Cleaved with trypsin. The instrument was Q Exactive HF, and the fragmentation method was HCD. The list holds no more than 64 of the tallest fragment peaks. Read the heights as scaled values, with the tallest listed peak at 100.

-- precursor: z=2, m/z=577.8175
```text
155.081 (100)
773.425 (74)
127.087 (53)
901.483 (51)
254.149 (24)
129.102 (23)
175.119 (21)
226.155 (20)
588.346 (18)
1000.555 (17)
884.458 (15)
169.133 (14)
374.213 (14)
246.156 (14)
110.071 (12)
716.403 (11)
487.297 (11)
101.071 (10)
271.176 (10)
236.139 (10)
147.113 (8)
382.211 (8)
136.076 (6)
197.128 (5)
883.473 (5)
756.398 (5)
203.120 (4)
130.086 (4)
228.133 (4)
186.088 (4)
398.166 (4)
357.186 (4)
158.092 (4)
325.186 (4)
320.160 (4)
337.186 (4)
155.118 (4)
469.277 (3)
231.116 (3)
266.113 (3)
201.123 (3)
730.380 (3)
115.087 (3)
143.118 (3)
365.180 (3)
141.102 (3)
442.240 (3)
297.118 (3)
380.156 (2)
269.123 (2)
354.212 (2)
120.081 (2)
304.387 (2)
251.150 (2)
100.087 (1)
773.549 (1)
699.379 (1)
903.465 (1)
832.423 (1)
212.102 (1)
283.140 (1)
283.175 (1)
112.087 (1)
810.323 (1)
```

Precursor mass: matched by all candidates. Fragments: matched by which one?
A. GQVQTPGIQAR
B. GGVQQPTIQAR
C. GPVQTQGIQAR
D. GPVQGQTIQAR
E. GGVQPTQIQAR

D. Matched fragment ions of the b and y series: 5 for A, 5 for B, 10 for C, 12 for D and 5 for E.

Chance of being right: 99%
Peaks accounted for: y1 at 175.119, y2 at 246.156, y3 at 374.213, y4 at 487.297, y5 at 588.346, y6 at 716.403, y7 at 773.425, y8 at 901.483, y9 at 1000.555, b2 at 155.081, b3 at 254.149, b4 at 382.211, y1-NH3 at 158.092, y3-NH3 at 357.186, y6-NH3 at 699.379, y7-NH3 at 756.398, y8-H2O at 883.473, y8-NH3 at 884.458, y8-H2O++ at 442.240, b3-H2O at 236.139, b4-NH3 at 365.180, a2 at 127.087, a3 at 226.155, a4 at 354.212, int(PV-CO) at 169.133, int(QG) at 186.088, int(PV) at 197.128, int(VQ) at 228.133, int(PVQ) at 325.186, Imm-Q at 101.071, Imm-R-NH3 at 112.087